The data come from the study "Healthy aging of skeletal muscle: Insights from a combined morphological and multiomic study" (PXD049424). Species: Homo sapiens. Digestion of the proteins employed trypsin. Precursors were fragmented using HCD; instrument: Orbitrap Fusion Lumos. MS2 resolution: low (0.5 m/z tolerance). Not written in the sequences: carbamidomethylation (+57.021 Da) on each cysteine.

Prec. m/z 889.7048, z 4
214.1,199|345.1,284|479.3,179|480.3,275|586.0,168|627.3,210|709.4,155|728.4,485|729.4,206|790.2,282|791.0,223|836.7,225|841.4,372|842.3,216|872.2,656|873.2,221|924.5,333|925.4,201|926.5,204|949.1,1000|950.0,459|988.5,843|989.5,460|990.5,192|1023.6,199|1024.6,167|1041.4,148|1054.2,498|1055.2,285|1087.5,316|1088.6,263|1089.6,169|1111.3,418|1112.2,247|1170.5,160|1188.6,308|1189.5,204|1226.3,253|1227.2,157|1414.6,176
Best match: VNVKNEEIDEMIKEAPGPINFTVFLTM[+15.9949]FGEK
Conf.: probable
Other contenders: none
Chemical formula: C160H251N37O50S2
Precursor error: +6.3 ppm
Share of listed intensity explained: 73%
Backbone bonds with an ion: 16 of 30
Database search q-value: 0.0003
Taxon: Homo sapiens
Order not fixed by the main ion series: V1-N2, V3-I8, M11-E14, P16-G17, P18-I19, F28-K31
Fragment ions: 480.3 y4 | 627.3 y5 +M[+15.9949] | 728.4 y6 +T | 841.4 y7 +L | 988.5 y8 +F | 1087.5 y9 +V | 1188.6 y10 +T | 214.1 b2 +VN | 926.5 b8 | 1041.4 b9 +D | 1170.5 b10 +E | 586.0 b10^2 | 836.7 b14^2 | 872.2 b15^2 +A | 949.1 b17^2 +PG | 1054.2 b19^2 +PI | 1111.3 b20^2 +N | 1023.6 b9-18 | 1226.3 b22-18^2 | 790.2 b21^3 or y21-18^3 | 1414.6 b12 or b25^2 | 729.4 y6 isotope | 842.3 y7 isotope | 989.5 y8 isotope | 1088.6 y9 isotope | 1189.5 y10 isotope